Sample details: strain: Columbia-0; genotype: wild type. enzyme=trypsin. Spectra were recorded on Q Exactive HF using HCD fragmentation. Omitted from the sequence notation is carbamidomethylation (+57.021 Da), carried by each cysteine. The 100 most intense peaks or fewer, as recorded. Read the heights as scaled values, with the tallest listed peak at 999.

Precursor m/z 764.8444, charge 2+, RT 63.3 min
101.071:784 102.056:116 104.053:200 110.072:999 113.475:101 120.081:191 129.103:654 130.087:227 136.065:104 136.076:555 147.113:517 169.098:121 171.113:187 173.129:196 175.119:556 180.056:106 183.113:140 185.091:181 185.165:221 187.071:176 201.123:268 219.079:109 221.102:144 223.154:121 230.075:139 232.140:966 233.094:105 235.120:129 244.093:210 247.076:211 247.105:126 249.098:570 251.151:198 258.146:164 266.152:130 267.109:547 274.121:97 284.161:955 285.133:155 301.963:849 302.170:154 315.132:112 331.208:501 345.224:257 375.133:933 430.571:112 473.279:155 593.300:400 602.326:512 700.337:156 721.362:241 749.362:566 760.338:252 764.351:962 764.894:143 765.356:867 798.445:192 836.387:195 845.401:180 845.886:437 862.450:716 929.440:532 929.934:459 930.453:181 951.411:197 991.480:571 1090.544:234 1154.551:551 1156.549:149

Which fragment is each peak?
175.119 -> y1 +R, 232.140 -> y2 +G, 345.224 -> y3 +I, 473.279 -> y4 +Q, 602.326 -> y5 +E, 749.362 -> y6 +M[Oxidation], 862.450 -> y7 +L, 991.480 -> y8 +E, 1154.551 -> y9 +Y, 247.076 -> b2 +MD, 375.133 -> b3 +Q, 798.445 -> y7-CH4SO, 1090.544 -> y9-CH4SO, 219.079 -> a2, 101.071 -> immonium Q, 102.056 -> immonium E, 104.053 -> immonium M, 136.076 -> immonium Y

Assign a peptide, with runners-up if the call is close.
MDQYELM[Oxidation]EQIGR
P(correct): 99%